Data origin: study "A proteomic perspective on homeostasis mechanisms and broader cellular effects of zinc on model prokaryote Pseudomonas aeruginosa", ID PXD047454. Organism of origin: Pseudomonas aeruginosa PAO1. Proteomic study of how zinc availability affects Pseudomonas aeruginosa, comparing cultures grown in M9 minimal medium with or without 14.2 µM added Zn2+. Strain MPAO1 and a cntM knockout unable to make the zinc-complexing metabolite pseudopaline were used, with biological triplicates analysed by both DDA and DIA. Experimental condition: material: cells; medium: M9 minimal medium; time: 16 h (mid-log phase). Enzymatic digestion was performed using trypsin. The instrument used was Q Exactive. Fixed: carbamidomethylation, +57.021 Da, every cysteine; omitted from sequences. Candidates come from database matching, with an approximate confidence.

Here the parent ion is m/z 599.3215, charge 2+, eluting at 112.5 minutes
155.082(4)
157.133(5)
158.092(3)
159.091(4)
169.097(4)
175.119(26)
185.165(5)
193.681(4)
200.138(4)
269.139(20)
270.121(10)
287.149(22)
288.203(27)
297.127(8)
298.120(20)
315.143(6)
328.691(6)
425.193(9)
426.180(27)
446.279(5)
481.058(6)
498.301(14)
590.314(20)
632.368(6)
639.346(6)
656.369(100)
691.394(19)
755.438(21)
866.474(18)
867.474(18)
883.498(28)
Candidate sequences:
#1 QWQVPAAELR | confident, 99%
PTMs: none | Chemical formula: C54H84N16O15 | Calculated monoisotopic mass: 1196.6302 Da | Error: -1.5 ppm | Matched intensity: 77% | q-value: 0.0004 | Protein: Probable oxidoreductase (PA1880, Q9I2L7) | Location: 149-158 | Measured neutral mass: 1196.628 Da
Peak annotations: 656.369 [y6], 883.498 [y8], 288.203 [y2], 426.180 [b3-17], 175.119 [y1], 287.149 [a2], 755.438 [y7], 298.120 [b2-17], 590.314 [parent-18(2+)], 867.474 [y8-17 isotope], 866.474 [y8-17], 425.193 [b3-18], 328.691 [y6(2+)], 639.346 [y6-17], 315.143 [b2], 159.091 [W immonium], 169.097 [PA internal], 158.092 [y1-17]